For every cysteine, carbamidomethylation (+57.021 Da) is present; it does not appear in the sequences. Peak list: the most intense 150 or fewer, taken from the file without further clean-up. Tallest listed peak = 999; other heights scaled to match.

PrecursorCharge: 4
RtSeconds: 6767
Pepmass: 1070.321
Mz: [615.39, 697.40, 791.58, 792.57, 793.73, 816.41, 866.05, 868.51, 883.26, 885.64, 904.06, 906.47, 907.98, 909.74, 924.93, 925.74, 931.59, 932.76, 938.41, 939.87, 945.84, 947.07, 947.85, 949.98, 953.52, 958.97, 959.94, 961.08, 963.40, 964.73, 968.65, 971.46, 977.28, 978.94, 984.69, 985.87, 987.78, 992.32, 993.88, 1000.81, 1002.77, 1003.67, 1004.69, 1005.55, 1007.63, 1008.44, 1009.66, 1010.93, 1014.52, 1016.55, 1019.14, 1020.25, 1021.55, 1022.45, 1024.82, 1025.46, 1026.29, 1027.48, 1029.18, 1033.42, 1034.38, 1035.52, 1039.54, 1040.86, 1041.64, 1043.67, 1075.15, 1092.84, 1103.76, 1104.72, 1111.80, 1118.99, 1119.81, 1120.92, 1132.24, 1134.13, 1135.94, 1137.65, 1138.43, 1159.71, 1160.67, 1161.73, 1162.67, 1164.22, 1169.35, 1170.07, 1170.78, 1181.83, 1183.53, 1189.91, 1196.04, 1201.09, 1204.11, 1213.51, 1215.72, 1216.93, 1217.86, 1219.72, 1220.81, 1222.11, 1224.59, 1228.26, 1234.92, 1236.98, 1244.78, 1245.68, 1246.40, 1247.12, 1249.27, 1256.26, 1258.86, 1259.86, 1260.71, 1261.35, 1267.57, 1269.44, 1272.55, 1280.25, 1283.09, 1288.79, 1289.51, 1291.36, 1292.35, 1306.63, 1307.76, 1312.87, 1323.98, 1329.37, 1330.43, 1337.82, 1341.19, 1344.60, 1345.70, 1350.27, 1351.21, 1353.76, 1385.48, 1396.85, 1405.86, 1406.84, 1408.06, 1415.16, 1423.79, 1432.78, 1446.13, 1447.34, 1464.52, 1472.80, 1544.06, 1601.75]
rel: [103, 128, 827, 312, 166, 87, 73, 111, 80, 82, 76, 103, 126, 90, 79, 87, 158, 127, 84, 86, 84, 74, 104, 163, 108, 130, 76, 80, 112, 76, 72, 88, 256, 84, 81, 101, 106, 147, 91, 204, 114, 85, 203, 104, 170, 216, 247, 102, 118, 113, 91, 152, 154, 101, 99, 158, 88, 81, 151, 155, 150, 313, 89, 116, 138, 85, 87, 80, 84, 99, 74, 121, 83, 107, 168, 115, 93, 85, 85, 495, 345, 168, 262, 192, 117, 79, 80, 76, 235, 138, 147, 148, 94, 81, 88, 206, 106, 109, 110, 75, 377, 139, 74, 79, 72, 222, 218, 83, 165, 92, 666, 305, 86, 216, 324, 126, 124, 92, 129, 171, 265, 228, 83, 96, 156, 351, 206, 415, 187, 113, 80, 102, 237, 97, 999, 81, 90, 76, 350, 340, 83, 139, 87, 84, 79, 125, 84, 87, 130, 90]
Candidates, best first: {"TKDAESTM(ox)TVGTYLAQRLVEIGIKNHFVVPGDYNLRLL": 0.98}
Monoisotopic mass: 4277.2518 Da
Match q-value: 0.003
Source protein: Probable pyruvate decarboxylase Pdc101 (pdc101, Q92345)
Protein's organism: Schizosaccharomyces pombe
Measured neutral mass: 4277.255 Da
Ion assignments: 791.58 (y6), 1258.86 (y11), 1159.71 (y10), 1405.86 (y12), 1160.67 (y10 isotope), 1406.84 (y12 isotope), 792.57 (y6 isotope), 1259.86 (y11 isotope), 1162.67 (b21 2+), 1041.64 (b19 2+), 963.40 (y8 or b9-H2O), 906.47 (y7), 1137.65 (b11)

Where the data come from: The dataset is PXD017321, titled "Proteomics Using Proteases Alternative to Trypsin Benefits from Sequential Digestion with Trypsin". In terms of species, the sample is from Schizosaccharomyces pombe OY26. The spectra come from LTQ Orbitrap Elite, and fragmentation was by CID. Fragments were measured at unit resolution, so match them within 0.5 m/z.